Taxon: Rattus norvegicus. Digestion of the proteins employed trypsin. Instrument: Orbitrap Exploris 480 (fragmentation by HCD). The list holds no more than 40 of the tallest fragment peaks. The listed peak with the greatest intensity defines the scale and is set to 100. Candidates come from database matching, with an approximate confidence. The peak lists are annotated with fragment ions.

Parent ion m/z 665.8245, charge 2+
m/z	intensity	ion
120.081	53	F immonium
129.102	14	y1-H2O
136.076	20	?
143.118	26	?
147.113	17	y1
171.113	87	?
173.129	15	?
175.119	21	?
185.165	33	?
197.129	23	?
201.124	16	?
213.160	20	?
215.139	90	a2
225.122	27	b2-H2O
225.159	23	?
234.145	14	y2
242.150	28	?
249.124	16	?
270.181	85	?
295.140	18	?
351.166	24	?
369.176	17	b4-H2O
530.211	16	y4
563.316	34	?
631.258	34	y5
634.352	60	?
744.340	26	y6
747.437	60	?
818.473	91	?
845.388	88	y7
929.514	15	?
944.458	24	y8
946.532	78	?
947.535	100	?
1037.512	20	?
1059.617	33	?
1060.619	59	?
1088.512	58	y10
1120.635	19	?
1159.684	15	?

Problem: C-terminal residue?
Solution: Lysine (K)

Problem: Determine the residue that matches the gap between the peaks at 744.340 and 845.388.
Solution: A residue mass of 101.048, that of threonine (T), matches the observed gap of 101.048.

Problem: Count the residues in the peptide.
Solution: 12 residues in total.

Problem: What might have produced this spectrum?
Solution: ELGSVTLTC(+45.99)FSK
Estimated probability: 99%
Further peaks fit a co-eluting peptide: VAVLQALASTVTR, 2+, precursor 664.90. Ions: b2 171.113, y1 175.119, b3 270.181, y5 563.316, y6 634.352, y7 747.437, y8 818.473, y9 946.532, y10 1059.617